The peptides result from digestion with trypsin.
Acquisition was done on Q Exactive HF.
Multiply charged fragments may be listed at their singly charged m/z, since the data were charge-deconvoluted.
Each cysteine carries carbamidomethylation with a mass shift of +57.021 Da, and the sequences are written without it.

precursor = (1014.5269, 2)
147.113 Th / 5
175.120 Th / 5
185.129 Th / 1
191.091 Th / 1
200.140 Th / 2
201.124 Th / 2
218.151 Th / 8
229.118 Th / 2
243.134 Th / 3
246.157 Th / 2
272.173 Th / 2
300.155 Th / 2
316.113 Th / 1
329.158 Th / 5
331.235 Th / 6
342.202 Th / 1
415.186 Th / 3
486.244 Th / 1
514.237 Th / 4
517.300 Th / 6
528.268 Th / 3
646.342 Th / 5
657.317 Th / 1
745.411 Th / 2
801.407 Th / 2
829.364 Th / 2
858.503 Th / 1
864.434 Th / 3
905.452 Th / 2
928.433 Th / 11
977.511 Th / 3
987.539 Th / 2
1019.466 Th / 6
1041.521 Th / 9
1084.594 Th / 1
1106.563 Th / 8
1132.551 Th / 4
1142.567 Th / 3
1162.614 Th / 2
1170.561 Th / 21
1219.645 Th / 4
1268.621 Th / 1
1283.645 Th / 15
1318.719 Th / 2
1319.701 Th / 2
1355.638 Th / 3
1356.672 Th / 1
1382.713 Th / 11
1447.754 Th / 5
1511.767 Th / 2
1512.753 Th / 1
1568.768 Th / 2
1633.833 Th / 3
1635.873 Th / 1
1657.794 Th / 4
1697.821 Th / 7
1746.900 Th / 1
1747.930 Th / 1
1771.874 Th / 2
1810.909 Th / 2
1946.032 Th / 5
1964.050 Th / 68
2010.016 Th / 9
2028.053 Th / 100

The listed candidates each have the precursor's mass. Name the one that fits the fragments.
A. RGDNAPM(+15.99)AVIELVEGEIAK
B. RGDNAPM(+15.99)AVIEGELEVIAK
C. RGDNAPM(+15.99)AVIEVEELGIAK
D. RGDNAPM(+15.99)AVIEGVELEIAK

Answer: A

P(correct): 0.99
Peaks accounted for: 2028.053 p, 1170.561 b11, 1283.645 b12, 928.433 b9, 1382.713 b13, 1041.521 b10, 218.151 y2, 1106.563 b11-CH4SO, 1697.821 b16, 517.300 y5, 331.235 y3, 147.113 y1, 646.342 y6, 1447.754 b14-CH4SO, 329.158 b3, 514.237 b5, 1219.645 b12-CH4SO, 1142.567 a11, 1633.833 b16-CH4SO, 864.434 b9-CH4SO, 415.186 internal VEGE, 1318.719 b13-CH4SO, 745.411 y7, 829.364 b8, 201.124 y2-NH3, 987.539 y9, 1568.768 b15, 300.155 internal GEI, 1511.767 b14, 200.140 y2-H2O, 1810.909 b17, 486.244 a5, 858.503 y8, 1746.900 b17-CH4SO, 316.113 internal EGE, 342.202 internal VIE